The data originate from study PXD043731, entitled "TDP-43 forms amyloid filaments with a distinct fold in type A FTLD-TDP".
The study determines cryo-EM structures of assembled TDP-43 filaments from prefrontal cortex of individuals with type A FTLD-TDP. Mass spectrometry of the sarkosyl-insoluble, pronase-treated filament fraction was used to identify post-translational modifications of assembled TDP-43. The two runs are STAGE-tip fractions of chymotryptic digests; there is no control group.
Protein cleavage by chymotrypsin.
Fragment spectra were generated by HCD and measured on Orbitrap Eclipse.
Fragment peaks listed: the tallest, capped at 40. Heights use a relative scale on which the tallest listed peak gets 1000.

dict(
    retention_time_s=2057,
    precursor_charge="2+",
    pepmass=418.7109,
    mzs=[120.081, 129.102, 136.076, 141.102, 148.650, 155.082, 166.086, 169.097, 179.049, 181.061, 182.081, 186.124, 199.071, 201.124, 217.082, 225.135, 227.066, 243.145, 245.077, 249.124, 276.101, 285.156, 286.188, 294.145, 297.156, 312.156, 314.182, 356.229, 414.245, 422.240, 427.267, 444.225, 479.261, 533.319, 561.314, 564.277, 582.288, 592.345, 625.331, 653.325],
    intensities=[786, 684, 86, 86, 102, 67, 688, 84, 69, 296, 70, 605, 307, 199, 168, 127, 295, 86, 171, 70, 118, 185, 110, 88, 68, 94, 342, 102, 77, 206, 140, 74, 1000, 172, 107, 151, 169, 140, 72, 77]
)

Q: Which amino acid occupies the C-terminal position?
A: F, that is, phenylalanine.

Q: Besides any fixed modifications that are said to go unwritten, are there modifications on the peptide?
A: Negative.

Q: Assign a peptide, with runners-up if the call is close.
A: EDIGKGAF
Conf.: almost certain

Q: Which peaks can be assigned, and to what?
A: 120.081 (imm(F)), 166.086 (y1), 186.124 (GK internal), 217.082 (a2), 227.066 (b2-H2O), 243.145 (GKG internal), 245.077 (b2), 294.145 (y3), 314.182 (GKGA internal), 356.229 (IGKG internal), 422.240 (y4), 479.261 (y5), 582.288 (b6-H2O), 592.345 (y6), 653.325 (b7-H2O)